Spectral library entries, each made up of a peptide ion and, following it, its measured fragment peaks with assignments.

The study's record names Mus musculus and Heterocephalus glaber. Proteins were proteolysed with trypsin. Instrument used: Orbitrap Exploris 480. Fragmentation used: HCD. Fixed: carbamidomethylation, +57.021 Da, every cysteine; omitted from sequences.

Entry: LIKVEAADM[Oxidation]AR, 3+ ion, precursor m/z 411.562
120.081 (35)
129.102 (99)
155.119 (14)
159.876 (12)
175.119 (32) = y1
199.181 (47) = a2
227.938 (100)
246.155 (19) = y2
256.168 (13)
319.172 (21)
329.193 (15) = y3-CH4SO
393.192 (29) = y3
428.256 (16)
434.201 (25)
444.222 (61) = y4-CH4SO
471.749 (14)
503.754 (29) = y9²⁺
508.136 (13)
508.222 (46) = y4
515.259 (39) = y5-CH4SO
516.279 (18)
579.256 (31) = y5
581.272 (20)
586.304 (19)
597.214 (71)
650.294 (17) = y6
657.378 (17)
710.298 (21)
715.343 (36) = y7-CH4SO
716.355 (16)
779.340 (31) = y7
814.406 (37) = y8-CH4SO
878.403 (29) = y8
879.389 (19)
1216.298 (16)
Confidence: high

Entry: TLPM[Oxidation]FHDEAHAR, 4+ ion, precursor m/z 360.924
110.072 (35) = imm H
120.081 (20) = imm F
129.103 (31)
147.114 (19)
169.134 (19)
175.119 (27) = y1
187.144 (100) = a2
227.931 (92)
227.963 (42)
233.133 (23)
246.156 (20) = y2
248.161 (19)
287.693 (12)
328.722 (91)
353.656 (17)
383.214 (21) = y3
418.194 (40) = y7²⁺
454.253 (27) = y4
460.310 (31)
533.255 (21)
565.246 (18) = y9²⁺
583.286 (29)
583.387 (32)
698.323 (41) = y6
835.363 (19)
966.370 (13)
Confidence: high